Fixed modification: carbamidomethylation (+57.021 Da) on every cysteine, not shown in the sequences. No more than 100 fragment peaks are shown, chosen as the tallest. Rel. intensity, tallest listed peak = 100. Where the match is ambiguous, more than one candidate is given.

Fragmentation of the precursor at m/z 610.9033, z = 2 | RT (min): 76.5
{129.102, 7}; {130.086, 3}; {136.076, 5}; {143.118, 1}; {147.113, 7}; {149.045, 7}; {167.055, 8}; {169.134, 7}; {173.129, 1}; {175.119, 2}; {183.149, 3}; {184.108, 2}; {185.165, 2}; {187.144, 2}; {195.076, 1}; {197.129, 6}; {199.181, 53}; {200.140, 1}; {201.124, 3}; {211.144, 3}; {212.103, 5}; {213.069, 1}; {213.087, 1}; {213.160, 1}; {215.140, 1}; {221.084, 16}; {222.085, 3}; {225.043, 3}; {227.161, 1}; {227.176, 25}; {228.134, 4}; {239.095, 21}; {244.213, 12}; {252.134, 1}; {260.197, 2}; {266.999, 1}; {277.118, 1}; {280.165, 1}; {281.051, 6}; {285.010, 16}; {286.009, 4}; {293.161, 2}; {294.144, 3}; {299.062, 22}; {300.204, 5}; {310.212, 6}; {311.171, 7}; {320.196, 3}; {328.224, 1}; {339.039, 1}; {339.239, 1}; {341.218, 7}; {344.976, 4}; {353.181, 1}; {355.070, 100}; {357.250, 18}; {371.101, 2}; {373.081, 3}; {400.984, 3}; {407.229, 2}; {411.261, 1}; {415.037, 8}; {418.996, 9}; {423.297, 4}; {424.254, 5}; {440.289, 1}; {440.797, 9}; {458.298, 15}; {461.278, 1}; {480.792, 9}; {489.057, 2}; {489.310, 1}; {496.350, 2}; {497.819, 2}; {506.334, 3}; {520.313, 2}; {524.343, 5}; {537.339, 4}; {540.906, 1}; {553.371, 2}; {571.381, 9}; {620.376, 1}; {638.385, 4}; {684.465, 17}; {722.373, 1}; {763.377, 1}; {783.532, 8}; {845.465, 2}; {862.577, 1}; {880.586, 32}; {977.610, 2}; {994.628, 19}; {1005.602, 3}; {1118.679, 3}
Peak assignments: y1-H2O 129.102; y1-NH3 130.086; y1 147.113; a2 199.181; b2 227.176; y2 260.197; int. PVL 310.212; int. NPV 311.171; int. LLT 328.224; y3-H2O 339.239; b3 341.218; y3 357.250; int. PVLL 423.297; int. INPV 424.254; y4-H2O 440.289; y8++ 440.797; y4 458.298; y9-NH3++ 489.310; y9++ 497.819; b5-NH3 520.313; int. PVLLT 524.343; b5 537.339; y5-H2O 553.371; y5 571.381; y6 684.465; y7 783.532; y8-H2O 862.577; y8 880.586; y9-NH3 977.610; y9 994.628
Likeliest peptide: LINPVLLTPLK
Assignment confidence: 0.99
Elemental formula: C59H105N13O14
Mass error: +1.4 ppm
Bond coverage: 9 of 10
Organism: Entamoeba histolytica
Order not fixed by the main ion series: none

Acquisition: Sample origin: Entamoeba histolytica HM-1:IMSS. Sample conditions: strain: HM-1:IMSS; material: trophozoites; genotype: HA-EhRacM overexpression; treatment: DSP crosslinking; medium: BIS medium; extract: anti-HA co-immunoprecipitation eluate. The peptides result from digestion with trypsin. Analysis was carried out on Orbitrap Fusion Lumos.